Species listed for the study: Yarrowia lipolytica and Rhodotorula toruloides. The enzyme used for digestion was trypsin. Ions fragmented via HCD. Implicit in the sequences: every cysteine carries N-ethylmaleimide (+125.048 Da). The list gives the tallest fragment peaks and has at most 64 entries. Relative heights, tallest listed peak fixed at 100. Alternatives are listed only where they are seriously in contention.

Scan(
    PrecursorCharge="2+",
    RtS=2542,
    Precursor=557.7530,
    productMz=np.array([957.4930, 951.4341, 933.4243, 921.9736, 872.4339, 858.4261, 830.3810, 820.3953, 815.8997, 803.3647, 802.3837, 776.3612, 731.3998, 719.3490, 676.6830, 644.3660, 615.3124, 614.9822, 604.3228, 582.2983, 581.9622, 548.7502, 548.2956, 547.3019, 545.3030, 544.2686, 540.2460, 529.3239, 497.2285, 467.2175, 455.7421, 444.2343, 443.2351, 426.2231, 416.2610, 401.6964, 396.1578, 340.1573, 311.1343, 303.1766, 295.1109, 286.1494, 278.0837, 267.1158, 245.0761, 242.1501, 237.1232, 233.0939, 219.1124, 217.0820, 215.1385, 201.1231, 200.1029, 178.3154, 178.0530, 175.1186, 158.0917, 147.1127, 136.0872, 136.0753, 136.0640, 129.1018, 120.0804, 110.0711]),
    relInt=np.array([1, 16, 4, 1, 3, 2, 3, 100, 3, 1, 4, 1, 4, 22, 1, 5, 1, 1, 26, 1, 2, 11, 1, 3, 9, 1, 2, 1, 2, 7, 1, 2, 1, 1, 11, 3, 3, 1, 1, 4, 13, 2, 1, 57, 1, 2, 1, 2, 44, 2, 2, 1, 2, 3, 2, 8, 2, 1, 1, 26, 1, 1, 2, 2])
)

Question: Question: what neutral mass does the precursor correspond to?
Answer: The neutral mass is 1113.491 Da, from (m/z − 1.00728) × 2.

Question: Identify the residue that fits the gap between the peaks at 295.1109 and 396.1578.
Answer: Gap of 101.0469 observed, consistent with residue mass 101.0477 for threonine (T).

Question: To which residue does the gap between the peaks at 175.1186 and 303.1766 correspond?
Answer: The interval measures 128.0580 and matches glutamine (Q), residue mass 128.0586.

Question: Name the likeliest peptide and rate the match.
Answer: YMTDGMLQR [99%]

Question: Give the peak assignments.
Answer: 820.40 -> y7, 267.12 -> a2, 136.08 -> Imm-Y, 604.32 -> y5, 719.35 -> y6, 951.43 -> y8, 295.11 -> b2, 548.75 -> p-H2O 2+, 416.26 -> y3, 175.12 -> y1, 467.22 -> y8-H2O 2+, 303.18 -> y2, 802.38 -> y7-H2O, 933.42 -> y8-H2O, 547.30 -> y4, 401.70 -> y7-H2O 2+, 396.16 -> b3, 286.15 -> y2-NH3, 242.15 -> int(LQ), 217.08 -> int(TD), 233.09 -> int(MT), 158.09 -> y1-NH3, 803.36 -> y7-NH3

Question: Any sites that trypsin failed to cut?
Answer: No site was missed.